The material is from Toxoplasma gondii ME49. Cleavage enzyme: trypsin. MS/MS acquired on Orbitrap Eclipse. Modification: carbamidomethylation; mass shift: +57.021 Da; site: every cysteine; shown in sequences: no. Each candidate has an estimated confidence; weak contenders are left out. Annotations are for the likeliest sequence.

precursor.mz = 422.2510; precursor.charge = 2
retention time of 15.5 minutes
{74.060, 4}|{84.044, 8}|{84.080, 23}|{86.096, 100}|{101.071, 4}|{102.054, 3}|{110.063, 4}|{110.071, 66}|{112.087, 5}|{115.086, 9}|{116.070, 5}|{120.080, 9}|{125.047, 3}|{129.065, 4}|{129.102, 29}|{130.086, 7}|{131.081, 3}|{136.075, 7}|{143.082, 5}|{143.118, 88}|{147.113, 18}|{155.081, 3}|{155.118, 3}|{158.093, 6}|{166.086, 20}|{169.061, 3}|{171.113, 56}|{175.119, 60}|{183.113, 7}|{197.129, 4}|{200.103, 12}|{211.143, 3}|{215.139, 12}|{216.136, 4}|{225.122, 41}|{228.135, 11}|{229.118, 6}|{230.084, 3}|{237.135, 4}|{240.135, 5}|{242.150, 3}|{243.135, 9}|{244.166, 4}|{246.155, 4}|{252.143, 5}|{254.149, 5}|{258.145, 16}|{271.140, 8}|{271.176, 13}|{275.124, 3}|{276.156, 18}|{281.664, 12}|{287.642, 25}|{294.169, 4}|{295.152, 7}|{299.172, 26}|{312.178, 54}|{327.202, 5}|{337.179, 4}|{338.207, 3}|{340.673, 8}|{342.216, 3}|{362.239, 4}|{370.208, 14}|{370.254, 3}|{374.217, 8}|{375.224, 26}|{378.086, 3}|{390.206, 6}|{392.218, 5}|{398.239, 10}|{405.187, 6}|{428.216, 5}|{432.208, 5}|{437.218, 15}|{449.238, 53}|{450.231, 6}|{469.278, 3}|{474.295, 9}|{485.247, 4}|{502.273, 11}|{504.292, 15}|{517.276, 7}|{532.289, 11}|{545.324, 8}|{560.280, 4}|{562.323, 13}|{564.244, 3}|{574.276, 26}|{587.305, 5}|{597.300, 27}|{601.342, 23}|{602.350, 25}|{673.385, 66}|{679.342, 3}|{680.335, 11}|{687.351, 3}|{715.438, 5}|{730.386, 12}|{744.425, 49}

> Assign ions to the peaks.
84.044 -> imm(E-H2O) | 84.080 -> imm(K-NH3) | 102.054 -> imm(E) | 129.102 -> y1-H2O | 130.086 -> y1-NH3 | 143.118 -> a2 | 147.113 -> y1 | 171.113 -> b2 | 200.103 -> internal AAG | 228.135 -> internal GAV | 242.150 -> b3 | 258.145 -> y2-H2O | 271.140 -> internal AAGA | 271.176 -> a4 | 276.156 -> y2 | 299.172 -> b4 | 327.202 -> internal GAVV | 342.216 -> a5 | 370.208 -> b5 | 375.224 -> y3 | 469.278 -> b6 | 474.295 -> y4 | 545.324 -> y5 | 602.350 -> y6 | 673.385 -> y7 | 744.425 -> y8

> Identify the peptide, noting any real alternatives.
VAAGAVVEK, probability 99%

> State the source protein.
Chorismate synthase (AROC, O02607), residues 133 to 141 (other genes whose proteins hold it: 1).

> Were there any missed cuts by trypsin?
No site was missed.

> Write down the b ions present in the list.
b2, b3, b4, b5 and b6.